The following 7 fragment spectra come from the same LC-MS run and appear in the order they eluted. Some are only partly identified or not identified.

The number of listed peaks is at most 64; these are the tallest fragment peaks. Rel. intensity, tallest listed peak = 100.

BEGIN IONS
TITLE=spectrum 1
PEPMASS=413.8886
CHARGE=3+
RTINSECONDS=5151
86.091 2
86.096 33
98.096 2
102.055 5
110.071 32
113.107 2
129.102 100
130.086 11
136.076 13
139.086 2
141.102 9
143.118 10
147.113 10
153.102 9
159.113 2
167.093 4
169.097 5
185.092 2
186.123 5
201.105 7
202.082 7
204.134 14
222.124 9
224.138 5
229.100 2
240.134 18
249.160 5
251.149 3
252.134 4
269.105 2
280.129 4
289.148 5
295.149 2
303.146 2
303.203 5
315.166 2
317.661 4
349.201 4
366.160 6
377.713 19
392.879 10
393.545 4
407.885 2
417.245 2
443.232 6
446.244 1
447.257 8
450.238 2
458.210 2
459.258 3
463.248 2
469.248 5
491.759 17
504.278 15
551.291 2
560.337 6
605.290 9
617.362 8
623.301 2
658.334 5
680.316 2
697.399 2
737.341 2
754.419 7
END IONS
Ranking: no reliable match

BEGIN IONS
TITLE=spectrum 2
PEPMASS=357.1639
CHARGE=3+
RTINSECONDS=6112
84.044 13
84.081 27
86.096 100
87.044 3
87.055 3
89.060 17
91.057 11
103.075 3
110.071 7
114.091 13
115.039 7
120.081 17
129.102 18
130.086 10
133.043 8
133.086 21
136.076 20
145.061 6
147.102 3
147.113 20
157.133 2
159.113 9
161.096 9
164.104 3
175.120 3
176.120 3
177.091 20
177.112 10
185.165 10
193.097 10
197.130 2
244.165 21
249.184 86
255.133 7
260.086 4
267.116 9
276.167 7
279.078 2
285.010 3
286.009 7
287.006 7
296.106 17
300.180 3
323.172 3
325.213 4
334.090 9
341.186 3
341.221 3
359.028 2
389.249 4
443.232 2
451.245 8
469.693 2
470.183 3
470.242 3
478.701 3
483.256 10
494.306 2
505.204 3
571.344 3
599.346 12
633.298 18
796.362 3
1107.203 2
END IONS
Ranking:
1. IC[+57.0215]YYEH[+57.0215]K	0.70
2. IC[+57.0215]YYE[+57.0215]HK	0.05
Fragment annotation (first sequence): y1 (147.113), y4 (633.298), y5 (796.362), y6^2 (478.701), y1-H2O (129.102), y1-NH3 (130.086), y6-H2O^2 (469.693), y6-NH3^2 (470.183), imm. E-H2O (84.044), imm. K-NH3 (84.081), imm. L/I (86.096), imm. H (110.071), imm. C(cam) (133.043), imm. Y (136.076)

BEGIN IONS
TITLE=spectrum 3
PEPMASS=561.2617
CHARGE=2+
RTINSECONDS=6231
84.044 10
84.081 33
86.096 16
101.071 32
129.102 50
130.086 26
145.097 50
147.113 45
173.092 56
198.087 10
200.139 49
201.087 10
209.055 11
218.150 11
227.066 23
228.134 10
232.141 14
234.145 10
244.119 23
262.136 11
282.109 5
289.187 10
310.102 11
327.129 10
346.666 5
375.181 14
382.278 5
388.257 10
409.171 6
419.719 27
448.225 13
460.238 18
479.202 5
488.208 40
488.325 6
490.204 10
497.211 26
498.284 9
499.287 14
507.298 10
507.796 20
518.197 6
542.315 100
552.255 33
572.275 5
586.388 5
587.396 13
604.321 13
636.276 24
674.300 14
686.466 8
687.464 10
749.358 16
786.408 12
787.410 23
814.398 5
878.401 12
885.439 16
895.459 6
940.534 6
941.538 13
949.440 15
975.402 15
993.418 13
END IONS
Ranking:
1. EN[-17.0265]GPHRWDK	0.65
Fragment annotation: y1 (147.113), y2 (262.136), y3 (448.225), y4 (604.321), y6^2 (419.719), y7 (895.459), b2 (227.066), b5 (518.197), b6 (674.300), b8 (975.402), b8^2 (488.208), y1-H2O (129.102), y1-NH3 (130.086), b2-H2O (209.055), b8-H2O^2 (479.202), a5 (490.204), precursor-H2O^2 (552.255), imm. E-H2O (84.044), imm. K-NH3 (84.081)

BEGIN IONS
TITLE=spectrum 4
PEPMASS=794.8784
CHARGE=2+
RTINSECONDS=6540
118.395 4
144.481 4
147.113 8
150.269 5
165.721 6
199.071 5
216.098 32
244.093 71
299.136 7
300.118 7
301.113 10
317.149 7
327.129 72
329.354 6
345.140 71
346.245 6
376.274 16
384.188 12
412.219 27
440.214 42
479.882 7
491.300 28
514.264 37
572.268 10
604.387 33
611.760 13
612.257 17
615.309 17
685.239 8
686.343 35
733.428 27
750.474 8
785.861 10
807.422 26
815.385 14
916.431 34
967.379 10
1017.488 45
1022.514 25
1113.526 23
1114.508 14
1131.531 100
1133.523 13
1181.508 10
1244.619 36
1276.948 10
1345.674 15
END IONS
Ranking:
1. [+57.0215]-ADTINTTEATHETK	0.75
Fragment annotation: y1 (147.113), y4 (514.264), y5 (615.309), y6 (686.343), y7 (815.385), y8 (916.431), y9 (1017.488), y10 (1131.531), y11 (1244.619), y12 (1345.674), b2 (244.093), b3 (345.140), b5 (572.268), y10-H2O (1113.526), y10-NH3 (1114.508), b3-H2O (327.129), b4-H2O (440.214), a2 (216.098), a3 (317.149), precursor-H2O^2 (785.861)

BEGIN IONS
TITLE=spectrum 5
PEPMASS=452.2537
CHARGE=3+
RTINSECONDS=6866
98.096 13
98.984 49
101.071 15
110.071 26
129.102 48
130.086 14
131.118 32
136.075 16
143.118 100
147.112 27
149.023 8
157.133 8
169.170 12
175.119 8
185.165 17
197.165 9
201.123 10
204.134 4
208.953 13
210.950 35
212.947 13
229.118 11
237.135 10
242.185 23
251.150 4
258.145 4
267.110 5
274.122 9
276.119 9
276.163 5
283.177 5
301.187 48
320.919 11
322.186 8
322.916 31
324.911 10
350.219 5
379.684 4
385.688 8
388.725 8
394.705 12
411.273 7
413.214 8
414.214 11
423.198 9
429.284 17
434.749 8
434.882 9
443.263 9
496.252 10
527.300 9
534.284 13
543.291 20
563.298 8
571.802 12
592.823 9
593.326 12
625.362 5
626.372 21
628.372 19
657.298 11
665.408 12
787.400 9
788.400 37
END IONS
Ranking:
1. [+57.0215]-IVEYQHVKPGK	0.75
Fragment annotation: y1 (147.112), y2 (204.134), y3 (301.187), y4 (429.284), y6 (665.408), y9^2 (543.291), y10^2 (592.823), y1-H2O (129.102), y1-NH3 (130.086), y3-H2O (283.177), y4-H2O (411.273), y7-NH3^2 (388.725), y9-H2O^2 (534.284), a1 (143.118), a2 (242.185), imm. Q (101.071), imm. H (110.071), imm. Y (136.075), y10^2 isotope (593.326)

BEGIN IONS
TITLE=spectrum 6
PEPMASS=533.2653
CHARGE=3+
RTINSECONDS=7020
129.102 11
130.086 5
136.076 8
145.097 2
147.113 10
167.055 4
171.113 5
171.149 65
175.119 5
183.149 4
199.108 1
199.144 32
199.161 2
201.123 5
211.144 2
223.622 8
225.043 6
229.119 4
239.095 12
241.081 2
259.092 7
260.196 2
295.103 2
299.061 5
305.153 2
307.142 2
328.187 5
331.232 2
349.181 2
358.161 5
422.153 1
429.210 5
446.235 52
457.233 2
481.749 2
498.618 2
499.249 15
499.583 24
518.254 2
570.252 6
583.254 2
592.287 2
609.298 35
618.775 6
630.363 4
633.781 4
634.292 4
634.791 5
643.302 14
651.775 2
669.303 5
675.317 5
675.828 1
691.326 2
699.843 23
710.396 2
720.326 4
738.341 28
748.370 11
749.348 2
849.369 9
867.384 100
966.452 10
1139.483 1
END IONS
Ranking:
1. TPLENHRC[+57.0215]EEALK via the M+1 peak	0.99
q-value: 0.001
Fragment annotation: y1 (147.113), y2 (260.196), y3 (331.232), y6 (749.348), y10^2 (643.302), y11^2 (699.843), y12^2 (748.370), y12^3 (499.249), b2 (199.108), b10^2 (633.781), b11^2 (669.303), y1-H2O (129.102), y1-NH3 (130.086), y10-H2O^2 (634.292), y10-NH3^2 (634.791), y11-NH3^2 (691.326), b6-NH3 (675.317), a2 (171.113), y12^3 isotope (499.583)

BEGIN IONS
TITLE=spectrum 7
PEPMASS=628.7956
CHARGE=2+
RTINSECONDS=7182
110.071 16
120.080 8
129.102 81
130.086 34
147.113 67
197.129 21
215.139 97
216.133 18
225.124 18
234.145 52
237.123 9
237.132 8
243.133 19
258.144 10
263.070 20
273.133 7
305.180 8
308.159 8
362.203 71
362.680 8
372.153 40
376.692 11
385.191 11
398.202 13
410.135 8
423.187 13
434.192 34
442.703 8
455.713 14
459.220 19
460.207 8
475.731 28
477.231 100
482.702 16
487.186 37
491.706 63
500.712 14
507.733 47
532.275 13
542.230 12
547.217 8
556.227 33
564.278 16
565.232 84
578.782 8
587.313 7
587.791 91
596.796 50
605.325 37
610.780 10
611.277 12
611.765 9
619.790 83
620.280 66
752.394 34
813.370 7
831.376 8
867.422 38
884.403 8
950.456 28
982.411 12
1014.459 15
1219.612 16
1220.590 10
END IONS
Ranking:
1. [+57.0215]-SEGIFVM[+15.9949]DASK	0.30
2. SEGIFVM[+15.9949]D[+57.0215]ASK	0.10
Fragment annotation (first sequence): y1 (147.113), y2 (234.145), y3 (305.180), y7 (813.370), y1-H2O (129.102), y1-NH3 (130.086), y2-H2O (216.133), precursor-CH4SO^2 (596.796), precursor-H2O^2 (619.790), precursor-NH3^2 (620.280), imm. F (120.080)

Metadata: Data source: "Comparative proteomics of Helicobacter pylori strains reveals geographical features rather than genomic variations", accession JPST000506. Conditions of this sample: organism: Helicobacter pylori. Proteolysis was carried out with trypsin.